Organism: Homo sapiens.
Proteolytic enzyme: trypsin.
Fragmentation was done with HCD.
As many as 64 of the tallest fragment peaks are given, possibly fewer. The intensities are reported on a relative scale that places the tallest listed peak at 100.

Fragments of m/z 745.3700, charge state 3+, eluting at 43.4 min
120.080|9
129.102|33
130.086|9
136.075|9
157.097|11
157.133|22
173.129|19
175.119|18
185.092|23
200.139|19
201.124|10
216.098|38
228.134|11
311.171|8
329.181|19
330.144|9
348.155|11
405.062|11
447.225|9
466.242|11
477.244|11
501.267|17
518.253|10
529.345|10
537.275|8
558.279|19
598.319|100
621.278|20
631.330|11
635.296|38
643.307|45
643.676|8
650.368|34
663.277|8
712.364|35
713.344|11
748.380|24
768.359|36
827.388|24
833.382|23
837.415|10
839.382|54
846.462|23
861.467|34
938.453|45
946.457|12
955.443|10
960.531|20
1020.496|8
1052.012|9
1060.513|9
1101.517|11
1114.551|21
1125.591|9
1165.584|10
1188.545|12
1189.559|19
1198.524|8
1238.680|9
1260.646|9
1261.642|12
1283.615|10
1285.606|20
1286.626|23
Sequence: LSQLEEHLSQLQDNPPQEK as its M+1 isotope
Probability correct: 90%
Modifications: none
Molecular formula: C95H153N27O35
Bonds covered: 11 of 18
Protein: Nuclear mitotic apparatus protein 1 (NUMA1, Q14980)
Taxon: Homo sapiens
Precursor neutral mass: 2233.088 Da (M+1 peak)
Order not shown by the fragments: L4-H7, S9-Q10, P16-K19
Peak labels: 501.267 (y4), 598.319 (y5), 712.364 (y6), 827.388 (y7), 955.443 (y8), 1283.615 (y11), 1060.513 (y18²⁺), 201.124 (b2), 329.181 (b3), 837.415 (b7), 1165.584 (b10), 129.102 (y1-H2O), 130.086 (y1-NH3), 1052.012 (y18-NH3²⁺), 311.171 (b3-H2O), 1020.496 (b9-NH3), 1260.646 (b11-H2O), 1261.642 (b11-NH3), 631.330 (b11-NH3²⁺), 173.129 (a2), 466.242 (int(HLSQ))